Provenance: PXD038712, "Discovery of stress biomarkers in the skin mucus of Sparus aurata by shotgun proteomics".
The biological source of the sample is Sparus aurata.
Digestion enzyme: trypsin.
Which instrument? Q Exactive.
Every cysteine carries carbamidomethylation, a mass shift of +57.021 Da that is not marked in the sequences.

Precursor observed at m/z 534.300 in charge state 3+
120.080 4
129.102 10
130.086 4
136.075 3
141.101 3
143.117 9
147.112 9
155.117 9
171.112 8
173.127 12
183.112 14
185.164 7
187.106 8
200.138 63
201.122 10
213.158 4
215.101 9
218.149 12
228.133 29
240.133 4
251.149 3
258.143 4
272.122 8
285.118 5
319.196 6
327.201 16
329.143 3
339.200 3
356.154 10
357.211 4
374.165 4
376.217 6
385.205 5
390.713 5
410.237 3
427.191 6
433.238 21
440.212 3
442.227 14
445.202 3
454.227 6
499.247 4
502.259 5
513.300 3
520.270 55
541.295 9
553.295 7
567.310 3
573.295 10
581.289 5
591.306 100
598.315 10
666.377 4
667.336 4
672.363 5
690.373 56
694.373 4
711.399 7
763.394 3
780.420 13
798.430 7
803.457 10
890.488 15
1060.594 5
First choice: NLVDVGLSLVASGGTAK
Confidence: 99%
PTMs: none | Chemical formula: C69H121N19O24 | Cleavages seen: 15 of 16 | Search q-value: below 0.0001 | From protein: Bifunctional purine biosynthesis protein ATIC (ATIC, A0A671X2J0) | Residues: 32-48
Peak labels:
- 129.102: y1-H2O
- 130.086: y1-NH3
- 143.117: int. GL-CO
- 147.112: y1
- 171.112: int. GL
- 185.164: int. LV-CO
- 187.106: int. VD-CO
- 200.138: a2
- 201.122: y2-NH3
- 213.158: int. LV
- 215.101: int. VD
- 218.149: y2
- 228.133: b2
- 240.133: int. GLS-H2O
- 258.143: int. GLS
- 272.122: int. DVG
- 319.196: y3
- 327.201: b3
- 357.211: int. VGLS
- 376.217: y4
- 385.205: int. DVGL
- 433.238: y5
- 442.227: b4
- 502.259: y6-H2O
- 513.300: a5
- 520.270: y6
- 541.295: b5
- 573.295: y7-H2O
- 581.289: b6-NH3
- 591.306: y7
- 598.315: b6
- 672.363: y8-H2O
- 690.373: y8
- 694.373: b7-NH3
- 711.399: b7
- 780.420: b8-H2O
- 798.430: b8
- 803.457: y9
- 890.488: y10
- 1060.594: y12